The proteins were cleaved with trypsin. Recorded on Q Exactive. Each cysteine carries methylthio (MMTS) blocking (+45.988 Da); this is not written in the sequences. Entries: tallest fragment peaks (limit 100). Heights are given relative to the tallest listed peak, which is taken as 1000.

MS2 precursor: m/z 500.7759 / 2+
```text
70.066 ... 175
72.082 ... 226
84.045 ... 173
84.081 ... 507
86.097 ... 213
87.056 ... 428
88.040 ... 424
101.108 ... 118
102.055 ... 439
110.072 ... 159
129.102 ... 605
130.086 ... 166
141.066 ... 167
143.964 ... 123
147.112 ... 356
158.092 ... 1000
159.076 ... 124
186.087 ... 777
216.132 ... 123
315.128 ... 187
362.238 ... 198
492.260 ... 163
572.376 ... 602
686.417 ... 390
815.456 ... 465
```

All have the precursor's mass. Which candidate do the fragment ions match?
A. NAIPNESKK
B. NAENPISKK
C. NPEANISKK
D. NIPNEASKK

B, NAENPISKK. Matched b and y ions stand at 4 for A, 7 for B, 2 for C and 2 for D.

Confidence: 0.99
Marked peaks: 158.092 = a2, 186.087 = b2, 129.102 = y1-H2O, 572.376 = y5, 84.081 = imm K-NH3, 815.456 = y7, 102.055 = imm E, 87.056 = a1, 686.417 = y6, 147.112 = y1, 86.097 = imm L/I, 362.238 = y3, 315.128 = b3, 70.066 = imm P, 84.045 = imm E-H2O, 130.086 = y1-NH3, 492.260 = precursor-NH3++, 216.132 = internal SK, 101.108 = imm K